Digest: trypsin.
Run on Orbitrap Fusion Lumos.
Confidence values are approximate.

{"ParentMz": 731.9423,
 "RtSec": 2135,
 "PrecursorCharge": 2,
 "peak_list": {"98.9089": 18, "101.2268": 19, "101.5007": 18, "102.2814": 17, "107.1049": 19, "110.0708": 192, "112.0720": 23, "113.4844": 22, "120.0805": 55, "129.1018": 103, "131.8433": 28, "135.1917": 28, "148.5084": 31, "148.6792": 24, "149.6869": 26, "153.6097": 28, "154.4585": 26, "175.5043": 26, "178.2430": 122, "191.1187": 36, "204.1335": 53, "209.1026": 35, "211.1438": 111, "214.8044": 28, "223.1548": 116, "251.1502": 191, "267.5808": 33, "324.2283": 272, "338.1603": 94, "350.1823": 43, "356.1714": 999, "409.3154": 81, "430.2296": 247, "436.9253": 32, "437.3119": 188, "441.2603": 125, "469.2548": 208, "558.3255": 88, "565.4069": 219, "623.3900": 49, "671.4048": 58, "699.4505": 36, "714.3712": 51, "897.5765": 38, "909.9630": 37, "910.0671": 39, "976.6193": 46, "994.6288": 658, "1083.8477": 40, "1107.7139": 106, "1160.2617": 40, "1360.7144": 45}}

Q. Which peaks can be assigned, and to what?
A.
204.13  y2 +GK
430.23  y4 +PE
558.33  y5 +K
671.40  y6 +L
897.58  y8 +LL
994.63  y9 +P
1107.71  y10 +L
356.17  b3 +FAH
469.25  b4 +L
129.10  y1-H2O
976.62  y9-H2O
338.16  b3-H2O
191.12  a2
441.26  a4
209.10  internal-AH
211.14  internal-LP
223.15  internal-HL-CO
251.15  internal-HL
324.23  internal-LPL
437.31  internal-LPLL
565.41  internal-PLLLK
110.07  H immonium
120.08  F immonium

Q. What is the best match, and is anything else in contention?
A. FAHLPLLLKPEGK
Conf.: very strong
Close rivals: n/a

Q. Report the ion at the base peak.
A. Identity of m/z 356.1714: b3 - the first 3 residues (FAH), charge 1+.

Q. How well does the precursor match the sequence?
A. The error is -0.5 ppm relative to the theoretical m/z of 731.9427.

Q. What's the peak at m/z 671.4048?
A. The signal at m/z 671.4048 is annotated y6: the last 6 residues (LKPEGK), charge 1+.

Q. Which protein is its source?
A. Glutamate--tRNA ligase (gltX, A0A2A6EF76), residues 246 to 258.